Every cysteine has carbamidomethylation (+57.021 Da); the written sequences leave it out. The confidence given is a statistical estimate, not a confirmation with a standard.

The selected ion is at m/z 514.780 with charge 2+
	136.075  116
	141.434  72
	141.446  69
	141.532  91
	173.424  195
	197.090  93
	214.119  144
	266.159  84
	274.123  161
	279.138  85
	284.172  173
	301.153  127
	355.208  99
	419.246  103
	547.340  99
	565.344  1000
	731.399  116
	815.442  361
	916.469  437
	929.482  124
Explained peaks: 136.075 imm Y, 197.090 b2-NH3, 214.119 b2, 266.159 y2-H2O, 284.172 y2, 301.153 b3, 355.208 y3, 565.344 y5, 815.442 y7, 929.482 y8
What it could be:
1. VNSYPLAHK (prob. 99%)
Modifications: none | Monoisotopic mass: 1027.5451 Da | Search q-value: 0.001 | Protein: Probable ATP-dependent RNA helicase DDX20 (DDX20, Q9UHI6) | Organism: Homo sapiens | Precursor neutral mass: 1027.545 Da | Specificity: one end was not made by the enzyme | Order taken from the database: P5-L6, H8-K9

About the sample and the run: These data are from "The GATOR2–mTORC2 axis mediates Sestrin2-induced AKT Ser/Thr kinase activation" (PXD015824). Sample origin: Homo sapiens. Sample conditions: strain: HepG2; material: cell lysate; extract: anti-Flag pull-down; time: 24 h after adenovirus. Digestion protease: trypsin. Data were collected with HCD fragmentation on Orbitrap Fusion.